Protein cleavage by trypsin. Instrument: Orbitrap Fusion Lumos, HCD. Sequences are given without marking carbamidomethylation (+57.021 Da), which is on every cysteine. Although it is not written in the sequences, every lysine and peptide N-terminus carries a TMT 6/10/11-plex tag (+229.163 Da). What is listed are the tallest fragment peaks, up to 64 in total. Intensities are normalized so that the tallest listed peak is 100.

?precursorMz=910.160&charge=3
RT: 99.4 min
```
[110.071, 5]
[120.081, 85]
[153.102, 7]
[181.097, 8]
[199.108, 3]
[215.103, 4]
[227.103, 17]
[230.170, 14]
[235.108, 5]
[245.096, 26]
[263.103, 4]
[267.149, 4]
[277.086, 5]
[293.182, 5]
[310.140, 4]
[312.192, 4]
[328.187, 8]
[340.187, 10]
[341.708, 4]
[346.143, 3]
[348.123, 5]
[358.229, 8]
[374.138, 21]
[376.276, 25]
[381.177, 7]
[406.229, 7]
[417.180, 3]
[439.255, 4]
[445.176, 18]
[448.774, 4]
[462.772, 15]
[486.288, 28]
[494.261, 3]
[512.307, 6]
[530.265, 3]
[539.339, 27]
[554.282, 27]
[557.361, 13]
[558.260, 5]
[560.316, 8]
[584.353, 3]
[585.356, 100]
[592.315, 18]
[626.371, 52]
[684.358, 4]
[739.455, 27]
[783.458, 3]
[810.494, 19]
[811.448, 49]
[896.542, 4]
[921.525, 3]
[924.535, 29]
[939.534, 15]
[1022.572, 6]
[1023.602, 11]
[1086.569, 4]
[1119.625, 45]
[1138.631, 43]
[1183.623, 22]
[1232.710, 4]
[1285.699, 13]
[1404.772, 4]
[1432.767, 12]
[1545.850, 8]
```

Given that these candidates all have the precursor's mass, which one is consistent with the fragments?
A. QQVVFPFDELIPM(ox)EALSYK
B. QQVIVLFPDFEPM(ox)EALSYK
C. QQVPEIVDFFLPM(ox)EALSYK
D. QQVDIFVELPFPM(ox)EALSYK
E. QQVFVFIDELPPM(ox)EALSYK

It's C: QQVPEIVDFFLPM(ox)EALSYK.

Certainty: 99%
Fragment ions:
- 376.276: y1
- 539.339: y2
- 626.371: y3
- 739.455: y4
- 810.494: y5
- 939.534: y6
- 1086.569: y7
- 1183.623: y8
- 592.315: y8²⁺
- 358.229: b1
- 486.288: b2
- 585.356: b3
- 811.448: b5
- 924.535: b6
- 1023.602: b7
- 1138.631: b8
- 1285.699: b9
- 1432.767: b10
- 1545.850: b11
- 921.525: y6-H2O
- 1022.572: y7-CH4SO
- 1119.625: y8-CH4SO
- 560.316: y8-CH4SO²⁺
- 1232.710: y9-CH4SO
- 557.361: a3
- 783.458: a5
- 896.542: a6
- 1404.772: a10
- 199.108: int. PE-CO
- 215.103: int. VD
- 227.103: int. PE
- 235.108: int. DF-CO
- 245.096: int. PM(ox)
- 263.103: int. DF
- 277.086: int. M(ox)E
- 328.187: int. IVD
- 340.187: int. PEI
- 348.123: int. M(ox)EA
- 374.138: int. PM(ox)E
- 439.255: int. VPEI
- 445.176: int. PM(ox)EA
- 554.282: int. PEIVD
- 558.260: int. PM(ox)EAL
- 120.081: F immonium
- 230.170: whole tag